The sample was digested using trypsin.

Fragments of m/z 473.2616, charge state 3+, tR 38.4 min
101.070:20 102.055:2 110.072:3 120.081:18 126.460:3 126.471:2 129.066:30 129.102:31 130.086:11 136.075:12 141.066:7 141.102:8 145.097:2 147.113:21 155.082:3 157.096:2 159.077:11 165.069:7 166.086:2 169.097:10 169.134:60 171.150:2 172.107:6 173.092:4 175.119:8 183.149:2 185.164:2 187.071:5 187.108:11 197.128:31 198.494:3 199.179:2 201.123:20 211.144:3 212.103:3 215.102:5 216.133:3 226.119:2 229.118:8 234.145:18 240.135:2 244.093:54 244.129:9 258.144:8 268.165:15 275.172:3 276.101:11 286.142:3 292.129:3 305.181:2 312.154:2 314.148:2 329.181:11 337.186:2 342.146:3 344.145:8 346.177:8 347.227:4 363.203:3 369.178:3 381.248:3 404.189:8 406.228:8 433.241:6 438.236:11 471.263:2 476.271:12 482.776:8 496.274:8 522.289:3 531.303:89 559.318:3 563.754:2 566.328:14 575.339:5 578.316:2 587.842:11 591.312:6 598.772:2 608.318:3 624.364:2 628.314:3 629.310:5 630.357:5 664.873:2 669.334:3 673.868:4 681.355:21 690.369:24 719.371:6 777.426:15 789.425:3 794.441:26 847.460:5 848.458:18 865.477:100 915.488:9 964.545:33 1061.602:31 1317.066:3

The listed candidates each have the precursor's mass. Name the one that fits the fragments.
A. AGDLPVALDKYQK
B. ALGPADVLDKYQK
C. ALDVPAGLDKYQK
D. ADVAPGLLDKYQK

Answer: A, AGDLPVALDKYQK. Count of matched b and y ions: 16 for A, 7 for B, 8 for C and 13 for D.

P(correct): 0.99
Matched peaks: 101.070 is a2, 129.066 is b2, 129.102 is y1-H2O, 130.086 is y1-NH3, 136.075 is imm(Y), 147.113 is y1, 169.134 is int(PV-CO), 183.149 is int(LP-CO), 197.128 is int(PV), 201.123 is int(DL-CO), 211.144 is int(LP), 216.133 is int(DK-CO), 229.118 is int(DL), 244.093 is b3, 244.129 is int(DK), 258.144 is y2-NH3, 268.165 is int(PVA), 275.172 is y2, 286.142 is int(GDL), 292.129 is int(YQ), 381.248 is int(LPVA), 433.241 is y7 2+, 438.236 is y3, 482.776 is y8 2+, 496.274 is int(PVALD), 531.303 is y9 2+, 566.328 is y4, 587.842 is y10 2+, 673.868 is y12 2+, 681.355 is y5, 794.441 is y6, 847.460 is y7-H2O, 848.458 is y7-NH3, 865.477 is y7, 964.545 is y8, 1061.602 is y9
Probable co-eluting peptide: VVM[Oxidation]QPGVDVEISK (3+, m/z 472.92): 234.145 is y2, 346.177 is b3, 347.227 is y3, 476.271 is y4, 575.339 is y5, 628.314 is b6, 690.369 is y6